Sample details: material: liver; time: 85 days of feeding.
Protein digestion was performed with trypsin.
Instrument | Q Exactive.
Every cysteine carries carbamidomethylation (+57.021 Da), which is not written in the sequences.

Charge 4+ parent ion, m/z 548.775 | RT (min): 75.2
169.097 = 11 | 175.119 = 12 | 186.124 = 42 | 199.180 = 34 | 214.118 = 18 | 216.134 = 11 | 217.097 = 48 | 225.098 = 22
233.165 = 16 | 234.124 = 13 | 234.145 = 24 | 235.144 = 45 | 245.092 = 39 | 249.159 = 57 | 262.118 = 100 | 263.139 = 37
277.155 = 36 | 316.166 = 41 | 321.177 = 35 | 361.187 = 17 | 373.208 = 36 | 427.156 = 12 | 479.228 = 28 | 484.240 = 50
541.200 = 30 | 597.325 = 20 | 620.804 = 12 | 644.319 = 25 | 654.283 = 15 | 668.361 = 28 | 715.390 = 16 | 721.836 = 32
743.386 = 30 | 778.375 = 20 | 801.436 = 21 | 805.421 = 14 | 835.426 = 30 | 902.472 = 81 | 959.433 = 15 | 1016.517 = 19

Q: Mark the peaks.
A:
ion	m/z
y2	234.145
y3	321.177
y4	484.240
y5	597.325
y6	668.361
y7	805.421
y8	902.472
y9	1016.517
y11^2	620.804
y13^2	721.836
y14^2	778.375
b2	262.118
b3	361.187
y2-18	216.134
b2-17	245.092
a2	234.124
int NV-28	186.124
int NV	214.118
int SH	225.098
int VY-28	235.144
int YL-28	249.159
int VY	263.139
int YL	277.155
int SDSH	427.156

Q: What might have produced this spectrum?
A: FNVYLLSDSHNPHAIYSSK 99%